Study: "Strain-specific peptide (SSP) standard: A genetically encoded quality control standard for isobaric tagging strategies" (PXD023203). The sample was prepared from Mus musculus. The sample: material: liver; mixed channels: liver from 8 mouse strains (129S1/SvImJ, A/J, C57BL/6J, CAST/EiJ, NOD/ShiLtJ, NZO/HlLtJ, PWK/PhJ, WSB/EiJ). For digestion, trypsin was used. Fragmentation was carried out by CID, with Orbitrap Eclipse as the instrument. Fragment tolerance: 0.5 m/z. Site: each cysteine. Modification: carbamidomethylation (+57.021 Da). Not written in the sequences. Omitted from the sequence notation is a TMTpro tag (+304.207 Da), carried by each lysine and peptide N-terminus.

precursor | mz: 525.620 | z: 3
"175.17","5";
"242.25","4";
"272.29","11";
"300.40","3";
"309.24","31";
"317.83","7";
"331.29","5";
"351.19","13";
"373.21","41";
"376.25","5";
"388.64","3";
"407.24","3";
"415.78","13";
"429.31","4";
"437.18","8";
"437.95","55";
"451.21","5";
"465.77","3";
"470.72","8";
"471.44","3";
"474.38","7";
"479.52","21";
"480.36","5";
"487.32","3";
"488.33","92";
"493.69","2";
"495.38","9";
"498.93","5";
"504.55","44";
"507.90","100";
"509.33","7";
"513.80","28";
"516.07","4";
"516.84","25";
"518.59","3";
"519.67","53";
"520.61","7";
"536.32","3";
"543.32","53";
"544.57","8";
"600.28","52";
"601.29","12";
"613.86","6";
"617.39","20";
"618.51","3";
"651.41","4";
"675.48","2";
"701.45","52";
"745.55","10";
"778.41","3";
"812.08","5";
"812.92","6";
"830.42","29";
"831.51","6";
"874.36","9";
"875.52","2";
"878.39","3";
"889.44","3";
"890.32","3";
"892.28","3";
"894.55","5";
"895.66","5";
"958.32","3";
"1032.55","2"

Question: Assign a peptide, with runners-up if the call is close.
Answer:
- AQLQETGPDGVR [0.99]

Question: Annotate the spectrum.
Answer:
175.17 → y1
272.29 → y5^2+
309.24 → b3^2+
331.29 → y3
351.19 → y7^2+
373.21 → b4^2+
376.25 → b1
415.78 → y8^2+
437.95 → b5^2+
470.72 → y9-18^2+
479.52 → b6-18^2+ or y9^2+
487.32 → b2-17
488.33 → b6^2+
504.55 → b2
507.90 → b7-18^2+
516.84 → b7^2+
519.67 → parent-18^3+
536.32 → y10^2+
543.32 → y5
600.28 → y6 or y11^2+
617.39 → b3
618.51 → b3 M+1
651.41 → b10^2+
701.45 → y7
745.55 → b4
830.42 → y8
831.51 → y8 M+1
874.36 → b5
875.52 → b5 M+1
1032.55 → b7

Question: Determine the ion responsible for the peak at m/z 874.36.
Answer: m/z 874.36: b5, the first 5 residues (AQLQE), charge 1+.